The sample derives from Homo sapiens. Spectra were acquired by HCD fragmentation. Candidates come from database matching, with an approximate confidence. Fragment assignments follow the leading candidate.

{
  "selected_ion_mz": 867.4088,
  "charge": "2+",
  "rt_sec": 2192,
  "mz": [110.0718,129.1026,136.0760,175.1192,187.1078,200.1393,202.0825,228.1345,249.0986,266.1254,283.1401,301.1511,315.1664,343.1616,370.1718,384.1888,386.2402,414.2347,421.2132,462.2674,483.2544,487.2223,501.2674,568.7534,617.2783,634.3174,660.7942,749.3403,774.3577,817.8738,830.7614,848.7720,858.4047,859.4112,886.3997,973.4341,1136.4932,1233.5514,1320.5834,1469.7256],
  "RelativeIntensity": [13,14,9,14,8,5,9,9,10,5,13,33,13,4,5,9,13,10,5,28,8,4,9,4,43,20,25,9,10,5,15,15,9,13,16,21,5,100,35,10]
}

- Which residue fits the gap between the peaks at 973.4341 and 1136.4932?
  Observed 163.0591, residue mass 163.0633, matched to tyrosine (Y).

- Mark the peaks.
  * 175.1192 = y(1) +R
* 462.2674 = y(4) +SLS
* 634.3174 = y(6) +GD
* 749.3403 = y(7) +D
* 886.3997 = y(8) +H
* 973.4341 = y(9) +S
* 487.2223 = y(9)²⁺
* 1136.4932 = y(10) +Y
* 568.7534 = y(10)²⁺
* 1233.5514 = y(11) +P
* 617.2783 = y(11)²⁺
* 1320.5834 = y(12) +S
* 660.7942 = y(12)²⁺
* 774.3577 = y(14)²⁺ +NL
* 817.8738 = y(15)²⁺ +S
* 187.1078 = b(2) +VS
* 301.1511 = b(3) +N
* 414.2347 = b(4) +L
* 501.2674 = b(5) +S
* 283.1401 = b(3)-H2O
* 483.2544 = b(5)-H2O
* 386.2402 = a(4)
* 858.4047 = precursor-H2O²⁺
* 200.1393 = int. NL-CO
* 202.0825 = int. SN
* 228.1345 = int. NL
* 315.1664 = int. SNL
* 110.0718 = imm. H
* 136.0760 = imm. Y

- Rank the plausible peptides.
  VSNLSPYSHDGDSLSR
Confidence: 0.99
Runners-up: none found